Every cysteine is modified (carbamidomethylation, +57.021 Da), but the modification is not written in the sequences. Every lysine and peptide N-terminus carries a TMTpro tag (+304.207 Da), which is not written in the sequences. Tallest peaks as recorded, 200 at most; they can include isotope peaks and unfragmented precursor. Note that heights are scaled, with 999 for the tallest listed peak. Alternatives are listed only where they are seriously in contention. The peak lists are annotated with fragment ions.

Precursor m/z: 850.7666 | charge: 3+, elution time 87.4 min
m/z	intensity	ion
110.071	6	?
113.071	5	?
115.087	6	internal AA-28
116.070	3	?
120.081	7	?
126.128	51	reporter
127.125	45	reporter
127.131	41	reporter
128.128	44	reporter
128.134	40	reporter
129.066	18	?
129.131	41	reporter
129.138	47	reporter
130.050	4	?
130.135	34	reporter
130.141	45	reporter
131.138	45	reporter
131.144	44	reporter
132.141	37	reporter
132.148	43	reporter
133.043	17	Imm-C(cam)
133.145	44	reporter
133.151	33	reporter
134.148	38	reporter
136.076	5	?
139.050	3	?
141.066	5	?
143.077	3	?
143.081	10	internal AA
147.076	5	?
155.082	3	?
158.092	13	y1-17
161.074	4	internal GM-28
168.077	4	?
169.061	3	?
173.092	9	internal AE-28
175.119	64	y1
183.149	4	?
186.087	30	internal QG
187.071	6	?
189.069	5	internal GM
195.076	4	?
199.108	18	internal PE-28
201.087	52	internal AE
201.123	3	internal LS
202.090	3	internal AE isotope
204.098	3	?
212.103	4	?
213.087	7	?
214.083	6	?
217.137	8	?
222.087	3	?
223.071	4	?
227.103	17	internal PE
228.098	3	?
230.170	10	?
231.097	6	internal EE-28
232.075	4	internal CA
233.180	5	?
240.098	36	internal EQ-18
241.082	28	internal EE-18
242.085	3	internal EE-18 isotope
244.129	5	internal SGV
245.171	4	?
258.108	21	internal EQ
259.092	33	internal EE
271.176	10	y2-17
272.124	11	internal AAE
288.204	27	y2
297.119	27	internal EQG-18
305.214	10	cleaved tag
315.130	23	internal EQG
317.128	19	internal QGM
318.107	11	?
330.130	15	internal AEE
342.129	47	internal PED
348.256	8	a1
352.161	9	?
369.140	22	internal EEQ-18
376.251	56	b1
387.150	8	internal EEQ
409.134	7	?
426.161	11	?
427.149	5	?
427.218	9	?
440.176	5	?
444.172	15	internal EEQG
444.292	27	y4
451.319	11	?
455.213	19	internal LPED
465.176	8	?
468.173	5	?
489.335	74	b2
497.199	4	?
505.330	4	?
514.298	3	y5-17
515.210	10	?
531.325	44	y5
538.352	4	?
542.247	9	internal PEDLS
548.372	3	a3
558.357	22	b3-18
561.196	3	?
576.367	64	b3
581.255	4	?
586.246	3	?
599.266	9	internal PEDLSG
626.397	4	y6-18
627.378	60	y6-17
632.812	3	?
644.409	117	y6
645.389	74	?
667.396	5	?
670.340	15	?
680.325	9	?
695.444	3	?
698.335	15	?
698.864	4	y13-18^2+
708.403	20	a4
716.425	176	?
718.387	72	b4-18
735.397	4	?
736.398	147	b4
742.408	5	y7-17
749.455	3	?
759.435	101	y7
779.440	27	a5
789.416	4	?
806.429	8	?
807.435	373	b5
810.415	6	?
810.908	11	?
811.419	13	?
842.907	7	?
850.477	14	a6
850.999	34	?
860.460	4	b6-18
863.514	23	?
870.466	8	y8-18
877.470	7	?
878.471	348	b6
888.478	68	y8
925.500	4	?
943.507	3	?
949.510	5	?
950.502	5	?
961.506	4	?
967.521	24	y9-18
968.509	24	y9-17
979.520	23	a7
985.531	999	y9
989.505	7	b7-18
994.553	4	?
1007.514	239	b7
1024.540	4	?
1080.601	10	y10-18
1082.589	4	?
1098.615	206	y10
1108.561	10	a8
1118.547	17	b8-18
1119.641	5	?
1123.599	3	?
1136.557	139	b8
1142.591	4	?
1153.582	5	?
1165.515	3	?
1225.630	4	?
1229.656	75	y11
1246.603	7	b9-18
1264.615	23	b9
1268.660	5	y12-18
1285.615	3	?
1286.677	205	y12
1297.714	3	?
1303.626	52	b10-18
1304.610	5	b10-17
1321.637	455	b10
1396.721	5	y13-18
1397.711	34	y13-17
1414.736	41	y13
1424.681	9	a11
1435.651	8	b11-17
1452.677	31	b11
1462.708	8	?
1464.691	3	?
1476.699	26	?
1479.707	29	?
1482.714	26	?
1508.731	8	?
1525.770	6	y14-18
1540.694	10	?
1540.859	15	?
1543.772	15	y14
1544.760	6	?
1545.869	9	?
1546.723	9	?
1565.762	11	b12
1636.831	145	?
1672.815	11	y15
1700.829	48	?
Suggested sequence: ALSCAAEEQGMLPEDLSGVIR (very high, 99%)
Chemical formula: C101[13C]7H181N27[15N]2O37S2 | Calculated monoisotopic mass: 2549.2790 Da | Precursor mass error: -0.4 ppm | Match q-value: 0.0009 | Organism: Rattus norvegicus | Precursor neutral mass: 2549.278 Da | Specificity: one end was not made by the enzyme | Stretches of unproven order: G18-V19

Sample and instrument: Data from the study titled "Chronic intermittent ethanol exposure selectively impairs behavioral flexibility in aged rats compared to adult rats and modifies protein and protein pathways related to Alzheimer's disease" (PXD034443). The sample was taken from Rattus norvegicus. Experimental condition: material: hippocampus; time: young adult (8 weeks old at start); tmt mix: ethanol gavage and water gavage rats; fraction: 17. The protein sample was treated with trypsin for digestion. The spectra were recorded on Q Exactive HF.